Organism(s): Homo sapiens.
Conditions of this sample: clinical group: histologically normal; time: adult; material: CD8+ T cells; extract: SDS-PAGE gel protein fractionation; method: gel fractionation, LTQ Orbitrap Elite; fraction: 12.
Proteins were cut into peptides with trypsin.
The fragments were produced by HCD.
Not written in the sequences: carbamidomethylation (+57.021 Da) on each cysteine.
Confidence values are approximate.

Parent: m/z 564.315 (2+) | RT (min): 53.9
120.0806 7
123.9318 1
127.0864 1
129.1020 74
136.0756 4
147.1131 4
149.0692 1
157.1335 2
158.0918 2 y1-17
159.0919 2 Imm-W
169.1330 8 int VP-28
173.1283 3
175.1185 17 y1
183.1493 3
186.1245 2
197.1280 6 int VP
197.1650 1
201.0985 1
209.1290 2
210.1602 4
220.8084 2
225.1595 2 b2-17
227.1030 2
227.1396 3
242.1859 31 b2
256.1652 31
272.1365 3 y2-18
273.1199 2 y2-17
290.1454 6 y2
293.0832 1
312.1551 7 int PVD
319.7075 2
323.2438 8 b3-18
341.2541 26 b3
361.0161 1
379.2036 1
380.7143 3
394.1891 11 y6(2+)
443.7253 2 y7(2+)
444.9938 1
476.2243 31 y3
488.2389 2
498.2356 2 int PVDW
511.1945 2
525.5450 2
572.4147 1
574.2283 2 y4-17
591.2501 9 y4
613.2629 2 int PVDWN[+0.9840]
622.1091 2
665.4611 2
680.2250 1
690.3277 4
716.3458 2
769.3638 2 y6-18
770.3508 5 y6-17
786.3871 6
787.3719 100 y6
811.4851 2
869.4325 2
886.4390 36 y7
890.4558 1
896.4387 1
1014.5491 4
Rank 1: IKVPVDWN[+0.9840]R
Confidence in the match: confident
Could also be: none close
Modified residues: deamidation on N8
Chemical formula: C52H82N14O14
Backbone bonds with an ion: 6 of 8
Protein: Plastin-2 (LCP1, P13796)
Location: 433-441
Measured neutral mass: 1126.615 Da
Order taken from the database: I1-K2, P4-V5